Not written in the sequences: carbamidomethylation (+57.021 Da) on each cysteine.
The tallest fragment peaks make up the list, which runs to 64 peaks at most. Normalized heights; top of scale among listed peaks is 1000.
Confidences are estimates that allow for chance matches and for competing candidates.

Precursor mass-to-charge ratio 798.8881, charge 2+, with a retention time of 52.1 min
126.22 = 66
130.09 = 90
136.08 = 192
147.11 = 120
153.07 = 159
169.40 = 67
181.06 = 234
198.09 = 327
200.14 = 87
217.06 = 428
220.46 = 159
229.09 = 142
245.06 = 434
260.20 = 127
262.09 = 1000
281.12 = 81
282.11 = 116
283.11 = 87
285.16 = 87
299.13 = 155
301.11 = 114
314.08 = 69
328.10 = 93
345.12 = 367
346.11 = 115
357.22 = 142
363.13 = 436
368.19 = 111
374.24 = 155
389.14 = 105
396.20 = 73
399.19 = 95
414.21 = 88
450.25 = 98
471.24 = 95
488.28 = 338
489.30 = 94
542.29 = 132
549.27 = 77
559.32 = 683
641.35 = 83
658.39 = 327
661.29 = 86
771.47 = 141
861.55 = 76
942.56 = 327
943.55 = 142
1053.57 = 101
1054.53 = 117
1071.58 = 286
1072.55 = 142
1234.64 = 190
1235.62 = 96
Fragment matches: 147.11: y1, 260.20: y2, 374.24: y3, 488.28: y4, 559.32: y5, 658.39: y6, 771.47: y7, 1071.58: y10, 1234.64: y11, 262.09: b2, 363.13: b3, 130.09: y1-NH3, 357.22: y3-NH3, 542.29: y5-NH3, 1053.57: y10-H2O, 1054.53: y10-NH3, 198.09: b2-CH4SO, 245.06: b2-NH3, 299.13: b3-CH4SO, 345.12: b3-H2O, 346.11: b3-NH3, 229.09: int. NN, 285.16: int. GNL, 136.08: Y immonium
Possible identities:
1) M[Oxidation]NTYEGNLVANNIK: 0.99
Modified residues: oxidation on M1; Formula: C67H109N19O24S; Monoisotopic mass: 1595.7614 Da; Intensity explained: 64%; From protein: 6,7-dimethyl-8-ribityllumazine synthase (ribH, P66040); Protein positions: 1-14; Taxon: Streptococcus pneumoniae; Observed mass: 1595.762 Da

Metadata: The sample was taken from Streptococcus pneumoniae TIGR4. Protease used: trypsin. Instrument for these spectra: Q Exactive HF.